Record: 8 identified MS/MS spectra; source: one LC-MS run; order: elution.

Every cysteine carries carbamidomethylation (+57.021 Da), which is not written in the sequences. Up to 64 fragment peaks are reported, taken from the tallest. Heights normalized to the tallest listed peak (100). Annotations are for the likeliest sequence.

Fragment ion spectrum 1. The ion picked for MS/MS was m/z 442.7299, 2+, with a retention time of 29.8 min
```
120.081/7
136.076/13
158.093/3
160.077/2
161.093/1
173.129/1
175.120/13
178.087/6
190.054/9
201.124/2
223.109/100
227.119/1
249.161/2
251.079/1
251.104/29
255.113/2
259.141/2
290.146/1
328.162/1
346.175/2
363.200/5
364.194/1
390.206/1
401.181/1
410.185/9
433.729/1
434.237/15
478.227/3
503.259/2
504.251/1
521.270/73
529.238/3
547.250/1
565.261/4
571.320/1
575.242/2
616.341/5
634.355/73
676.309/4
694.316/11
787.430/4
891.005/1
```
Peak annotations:
m/z 223.109: a2
m/z 521.270: y5
m/z 634.355: y6
m/z 251.104: b2
m/z 434.237: y4
m/z 175.120: y1
m/z 136.076: immonium Y
m/z 616.341: y6-H2O
m/z 363.200: y3
m/z 158.093: y1-NH3
m/z 259.141: y2-NH3
m/z 503.259: y5-H2O
m/z 201.124: int. LS
m/z 346.175: b3-H2O
m/z 504.251: b5-H2O
m/z 173.129: int. LS-CO
m/z 390.206: y7-H2O++
Peptide: SYLSASTR [99%]
Theoretical neutral mass: 883.4399 Da; Mass error: +6.0 ppm; Precursor neutral mass: 883.445 Da

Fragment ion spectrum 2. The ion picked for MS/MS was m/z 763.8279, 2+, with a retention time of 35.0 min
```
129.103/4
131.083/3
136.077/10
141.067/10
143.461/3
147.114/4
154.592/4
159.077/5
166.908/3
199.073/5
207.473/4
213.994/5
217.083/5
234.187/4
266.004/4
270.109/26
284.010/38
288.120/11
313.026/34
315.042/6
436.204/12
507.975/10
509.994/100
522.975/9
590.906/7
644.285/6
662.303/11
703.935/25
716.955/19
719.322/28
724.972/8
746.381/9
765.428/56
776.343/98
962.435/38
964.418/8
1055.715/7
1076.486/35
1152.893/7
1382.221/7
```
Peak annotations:
m/z 776.343: y8
m/z 962.435: y9
m/z 719.322: y7
m/z 270.109: b3-H2O
m/z 436.204: y4
m/z 662.303: y6
m/z 288.120: b3
m/z 136.077: immonium Y
m/z 141.067: b2-H2O
m/z 644.285: y6-H2O
m/z 159.077: b2
m/z 129.103: y1-H2O
m/z 147.114: y1
m/z 131.083: a2
Peptide: ASEYNWGGPESSDK [99%]
Theoretical neutral mass: 1525.6321 Da; Mass error: +6.0 ppm; Precursor neutral mass: 1525.641 Da

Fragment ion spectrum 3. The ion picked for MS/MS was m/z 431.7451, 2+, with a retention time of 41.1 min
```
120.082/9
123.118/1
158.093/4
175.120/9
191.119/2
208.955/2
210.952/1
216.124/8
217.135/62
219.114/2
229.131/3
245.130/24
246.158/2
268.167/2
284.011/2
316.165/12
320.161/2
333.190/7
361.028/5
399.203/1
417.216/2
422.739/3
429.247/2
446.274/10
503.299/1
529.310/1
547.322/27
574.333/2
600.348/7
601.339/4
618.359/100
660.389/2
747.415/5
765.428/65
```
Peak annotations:
m/z 618.359: y6
m/z 765.428: y7
m/z 217.135: a2
m/z 547.322: y5
m/z 245.130: b2
m/z 316.165: b3
m/z 446.274: y4
m/z 120.082: immonium F
m/z 175.120: y1
m/z 333.190: y3
m/z 600.348: y6-H2O
m/z 747.415: y7-H2O
m/z 158.093: y1-NH3
m/z 601.339: y6-NH3
m/z 422.739: parent-H2O++
m/z 229.131: y2-NH3
m/z 219.114: int. FA
m/z 320.161: int. FAT
m/z 246.158: y2
m/z 429.247: y4-NH3
m/z 191.119: int. FA-CO
m/z 417.216: b4
m/z 529.310: y5-H2O
m/z 399.203: b4-H2O
Peptide: PFATLSAR [99%]
Theoretical neutral mass: 861.4709 Da; Mass error: +5.6 ppm; Precursor neutral mass: 861.476 Da

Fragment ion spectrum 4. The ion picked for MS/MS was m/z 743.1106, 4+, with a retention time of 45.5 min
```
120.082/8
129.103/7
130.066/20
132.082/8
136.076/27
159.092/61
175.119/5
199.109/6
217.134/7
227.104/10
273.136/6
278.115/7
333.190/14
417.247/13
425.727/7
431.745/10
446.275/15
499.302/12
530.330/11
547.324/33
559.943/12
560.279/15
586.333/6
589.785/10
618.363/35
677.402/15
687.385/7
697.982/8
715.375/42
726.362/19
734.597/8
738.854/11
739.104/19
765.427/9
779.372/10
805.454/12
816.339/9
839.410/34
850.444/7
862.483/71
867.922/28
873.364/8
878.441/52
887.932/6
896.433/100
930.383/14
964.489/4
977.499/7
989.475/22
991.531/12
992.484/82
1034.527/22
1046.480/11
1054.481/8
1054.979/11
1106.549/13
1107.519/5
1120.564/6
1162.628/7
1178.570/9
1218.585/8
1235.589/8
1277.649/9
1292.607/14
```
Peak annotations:
m/z 896.433: y18++
m/z 992.484: b9
m/z 862.483: y8
m/z 159.092: immonium W
m/z 878.441: b8
m/z 715.375: b7
m/z 618.363: y6
m/z 839.410: y16++
m/z 547.324: y5
m/z 867.922: y17++
m/z 136.076: immonium Y
m/z 1034.527: y10
m/z 989.475: y19++
m/z 739.104: parent-NH3++++ isotope
m/z 726.362: y14++
m/z 446.275: y4
m/z 560.279: y16+++ isotope
m/z 333.190: y3
m/z 1292.607: b12
m/z 499.302: b5
m/z 559.943: y16+++
m/z 1054.979: b20++ isotope
m/z 738.854: parent-NH3++++
m/z 227.104: int. PE
m/z 431.745: y8++
m/z 589.785: b10++
m/z 1178.570: b10
m/z 765.427: y7
m/z 1277.649: y12
m/z 1235.589: b11
m/z 120.082: immonium F
m/z 1054.481: b20++
m/z 850.444: a8
m/z 278.115: int. YN
m/z 1162.628: y11
m/z 687.385: a7
m/z 199.109: int. PE-CO
m/z 586.333: b6
m/z 175.119: y1
m/z 964.489: a9
Peptide: GTRLASEYNWGGPESSDKGDPFATLSAR [99%]
Theoretical neutral mass: 2968.3951 Da; Mass error: +6.1 ppm; Precursor neutral mass: 2968.413 Da

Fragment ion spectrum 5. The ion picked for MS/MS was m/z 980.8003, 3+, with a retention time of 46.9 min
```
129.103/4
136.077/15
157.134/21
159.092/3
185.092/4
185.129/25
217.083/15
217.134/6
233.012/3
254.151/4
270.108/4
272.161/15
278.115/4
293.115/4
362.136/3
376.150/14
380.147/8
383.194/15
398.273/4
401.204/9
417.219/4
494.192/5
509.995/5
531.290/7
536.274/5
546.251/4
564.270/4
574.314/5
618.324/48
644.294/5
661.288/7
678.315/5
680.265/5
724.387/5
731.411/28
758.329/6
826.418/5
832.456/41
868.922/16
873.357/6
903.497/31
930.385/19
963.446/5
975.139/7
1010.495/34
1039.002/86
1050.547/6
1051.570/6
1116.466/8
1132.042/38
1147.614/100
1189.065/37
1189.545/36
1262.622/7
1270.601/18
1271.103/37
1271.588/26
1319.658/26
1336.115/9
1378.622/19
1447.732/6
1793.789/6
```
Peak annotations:
m/z 1147.614: y11
m/z 1039.002: y21++
m/z 618.324: y6
m/z 832.456: y8
m/z 1132.042: y22++
m/z 1189.065: y23++
m/z 1271.103: y24++ isotope
m/z 1010.495: y20++
m/z 903.497: y9
m/z 731.411: y7
m/z 1319.658: y13
m/z 185.129: b2
m/z 157.134: a2
m/z 1378.622: y26++
m/z 1270.601: y24++
m/z 868.922: y17++
m/z 217.083: int. SE
m/z 272.161: b3
m/z 136.077: immonium Y
m/z 383.194: b4-H2O
m/z 401.204: b4
m/z 380.147: int. SEY
m/z 531.290: y5
m/z 1262.622: y12
m/z 661.288: b6-NH3
m/z 975.139: parent-NH3+++
m/z 1447.732: y14
m/z 1793.789: b17
m/z 1050.547: y10
m/z 536.274: a5
m/z 724.387: y14++
m/z 574.314: y11++
m/z 494.192: int. SEYN
m/z 678.315: b6
m/z 644.294: int. PESSDK
m/z 270.108: int. GDP
m/z 254.151: b3-H2O
m/z 564.270: b5
m/z 417.219: int. PFAT
m/z 278.115: int. YN
m/z 546.251: b5-H2O
m/z 293.115: int. EY
m/z 185.092: int. PS
m/z 362.136: int. SEY-H2O
m/z 159.092: immonium W
Peptide: LASEYNWGGPESSDKGDPFATLSARPST [99%]
Theoretical neutral mass: 2939.3573 Da; Mass error: +7.4 ppm; Precursor neutral mass: 2939.379 Da

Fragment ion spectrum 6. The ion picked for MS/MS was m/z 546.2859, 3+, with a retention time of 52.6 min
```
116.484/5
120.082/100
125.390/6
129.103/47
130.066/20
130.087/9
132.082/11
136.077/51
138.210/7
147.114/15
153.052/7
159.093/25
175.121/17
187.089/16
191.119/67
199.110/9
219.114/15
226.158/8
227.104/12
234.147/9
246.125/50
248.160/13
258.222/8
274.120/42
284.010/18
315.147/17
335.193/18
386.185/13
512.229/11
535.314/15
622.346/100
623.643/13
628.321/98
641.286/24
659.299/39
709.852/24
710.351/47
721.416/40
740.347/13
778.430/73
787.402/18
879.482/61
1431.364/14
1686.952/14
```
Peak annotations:
m/z 622.346: y6
m/z 778.430: y8
m/z 879.482: y9
m/z 246.125: a2
m/z 129.103: y1-H2O
m/z 274.120: b2
m/z 721.416: y7
m/z 659.299: b6
m/z 159.093: y3-H2O++
m/z 641.286: b6-H2O
m/z 335.193: y3
m/z 315.147: int. WAG
m/z 535.314: y5
m/z 147.114: y1
m/z 386.185: int. AGWA
m/z 740.347: b7-H2O
m/z 234.147: y2
m/z 130.087: y1-NH3
Peptide: SWAGWAVTGVSSLTSK [99%]
Theoretical neutral mass: 1635.8257 Da; Mass error: +6.2 ppm; Precursor neutral mass: 1635.836 Da

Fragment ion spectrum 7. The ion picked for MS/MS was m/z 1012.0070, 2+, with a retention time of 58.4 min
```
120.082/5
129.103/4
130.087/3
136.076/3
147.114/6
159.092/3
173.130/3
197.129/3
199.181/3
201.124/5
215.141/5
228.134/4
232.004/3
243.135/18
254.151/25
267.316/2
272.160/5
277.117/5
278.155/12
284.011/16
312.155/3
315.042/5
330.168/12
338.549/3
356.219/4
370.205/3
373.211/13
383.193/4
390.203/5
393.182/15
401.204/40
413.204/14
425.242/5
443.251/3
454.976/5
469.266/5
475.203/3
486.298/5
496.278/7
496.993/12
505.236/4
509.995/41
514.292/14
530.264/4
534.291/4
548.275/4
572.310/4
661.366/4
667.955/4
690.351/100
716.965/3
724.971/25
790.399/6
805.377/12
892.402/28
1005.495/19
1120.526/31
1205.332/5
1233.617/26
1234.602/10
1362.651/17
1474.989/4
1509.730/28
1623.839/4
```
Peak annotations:
m/z 690.351: y6
m/z 401.204: b4
m/z 1120.526: y10
m/z 1509.730: y13
m/z 892.402: y8
m/z 1233.617: y11
m/z 254.151: b3-H2O
m/z 1005.495: y9
m/z 243.135: int. LE
m/z 1362.651: y12
m/z 393.182: y3
m/z 413.204: int. LSDP
m/z 514.292: b5
m/z 373.211: a4
m/z 330.168: int. SLE
m/z 805.377: y7
m/z 278.155: y2
m/z 496.278: b5-H2O
m/z 790.399: b7
m/z 147.114: y1
m/z 120.082: immonium F
m/z 201.124: int. SL
m/z 272.160: b3
m/z 277.117: int. FE
m/z 390.203: int. EIF
m/z 215.141: int. LE-CO
m/z 486.298: a5
m/z 129.103: y1-H2O
m/z 383.193: b4-H2O
m/z 661.366: b6
m/z 356.219: int. LEI
m/z 443.251: int. SLEI
m/z 173.130: int. SL-CO
m/z 312.155: int. SLE-H2O
m/z 130.087: y1-NH3
Peptide: ASLEIFELDLSDPSLDMK [99%]
Theoretical neutral mass: 2021.9867 Da; Mass error: +6.3 ppm; Precursor neutral mass: 2021.999 Da

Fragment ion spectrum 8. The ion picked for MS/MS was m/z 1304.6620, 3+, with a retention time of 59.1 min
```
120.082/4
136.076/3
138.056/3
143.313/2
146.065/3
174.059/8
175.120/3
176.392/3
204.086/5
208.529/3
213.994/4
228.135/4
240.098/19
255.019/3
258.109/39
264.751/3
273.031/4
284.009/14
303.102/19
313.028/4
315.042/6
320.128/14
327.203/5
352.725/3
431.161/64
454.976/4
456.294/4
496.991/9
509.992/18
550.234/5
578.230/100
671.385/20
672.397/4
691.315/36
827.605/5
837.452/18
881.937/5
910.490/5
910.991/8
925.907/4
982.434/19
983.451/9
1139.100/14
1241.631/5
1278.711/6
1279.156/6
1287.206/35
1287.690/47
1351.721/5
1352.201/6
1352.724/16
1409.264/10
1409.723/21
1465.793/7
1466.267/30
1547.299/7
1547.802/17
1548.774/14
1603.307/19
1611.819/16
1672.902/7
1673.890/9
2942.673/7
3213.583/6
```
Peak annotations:
m/z 578.230: b4
m/z 431.161: b3
m/z 258.109: int. EQ
m/z 691.315: b5
m/z 671.385: y6
m/z 240.098: int. EQ-H2O
m/z 982.434: b7
m/z 303.102: b2
m/z 1547.802: y27++ isotope
m/z 174.059: b1
m/z 910.991: y16++ isotope
m/z 1547.299: y27++
m/z 1672.902: y15
m/z 550.234: a4
m/z 1351.721: y24++
m/z 910.490: y16++
m/z 456.294: y4
m/z 120.082: immonium F
m/z 175.120: y1
m/z 136.076: immonium Y
m/z 146.065: a1
Peptide: (+42.01)-MEQFIQYLDEPTVNTQIFPHVVHGFLDTNPAIR [90%]
Theoretical neutral mass: 3910.9352 Da; Mass error: +7.4 ppm; Precursor neutral mass: 3910.964 Da

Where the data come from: The analysed material came from Homo sapiens. MS2 fragmentation method: HCD.